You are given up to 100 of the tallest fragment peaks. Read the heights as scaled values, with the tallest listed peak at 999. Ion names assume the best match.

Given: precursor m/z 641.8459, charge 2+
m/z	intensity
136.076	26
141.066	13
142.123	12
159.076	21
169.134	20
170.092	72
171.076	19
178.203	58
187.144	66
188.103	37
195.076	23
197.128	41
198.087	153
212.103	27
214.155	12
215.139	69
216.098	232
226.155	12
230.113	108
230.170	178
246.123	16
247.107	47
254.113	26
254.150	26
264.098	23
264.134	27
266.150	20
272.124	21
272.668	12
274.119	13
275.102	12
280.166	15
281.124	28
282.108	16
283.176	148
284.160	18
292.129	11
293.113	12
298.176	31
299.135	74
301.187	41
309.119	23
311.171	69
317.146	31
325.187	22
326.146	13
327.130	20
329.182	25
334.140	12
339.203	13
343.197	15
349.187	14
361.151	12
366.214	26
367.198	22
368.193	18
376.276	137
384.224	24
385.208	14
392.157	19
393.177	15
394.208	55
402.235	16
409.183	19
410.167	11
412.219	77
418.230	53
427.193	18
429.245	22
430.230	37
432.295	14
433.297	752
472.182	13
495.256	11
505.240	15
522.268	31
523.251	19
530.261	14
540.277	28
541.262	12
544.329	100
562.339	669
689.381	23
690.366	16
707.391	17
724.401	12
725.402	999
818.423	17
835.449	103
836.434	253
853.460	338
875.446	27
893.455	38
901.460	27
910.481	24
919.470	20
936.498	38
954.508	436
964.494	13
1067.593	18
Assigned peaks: imm(Y) 136.076, int GT-H2O 141.066, int GT 159.076, int TL-CO 187.144, a3 188.103, int TL-H2O 197.128, b3-H2O 198.087, int TQ-H2O 212.103, int TL 215.139, b3 216.098, int TQ 230.113, cleaved tag 230.170, int QY-CO 264.134, int YE-H2O 275.102, int QY 292.129, int YE 293.113, a4 301.187, b4-H2O 311.171, int LTQ-H2O 325.187, b4 329.182, int LTQ 343.197, y1 376.276, int TQY 393.177, a5 402.235, b5-H2O 412.219, y5-H2O^2 418.230, b5 430.230, y2 433.297, b6-H2O 540.277, b6-NH3 541.262, y3-H2O 544.329, y3 562.339, y4-H2O 707.391, y4 725.402, y5-H2O 835.449, y5-NH3 836.434, y5 853.460, y6-H2O 936.498, y6 954.508, y7 1067.593
First choice: GGTLTQYEGK(tmt)
Reliability: high
Alternative assignments: none close
PTMs: a TMT 6/10/11-plex tag on K10; Chemical formula: C53[13C]4H92N13[15N]O19; Intensity explained: 78%; Bond coverage: 7 of 9; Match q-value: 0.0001; Protein: UTP--glucose-1-phosphate uridylyltransferase (Ugp2, Q91ZJ5); Order taken from the database: G1-T3

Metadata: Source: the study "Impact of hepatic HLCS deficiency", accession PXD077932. Sample origin: Mus musculus. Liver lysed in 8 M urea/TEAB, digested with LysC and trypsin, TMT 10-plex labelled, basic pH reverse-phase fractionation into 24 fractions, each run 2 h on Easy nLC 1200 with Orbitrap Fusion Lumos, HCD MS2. Recorded for this sample: run type: fraction series; material: liver; genotype: Hlcs floxed; time: 24 h fasted; tmt mix: eGFP-injected control and iCre-injected Hlcs liver knockout; fraction: 8. The peptides come from proteins digested with trypsin. Mass spectrometer Orbitrap Fusion Lumos, fragmentation HCD.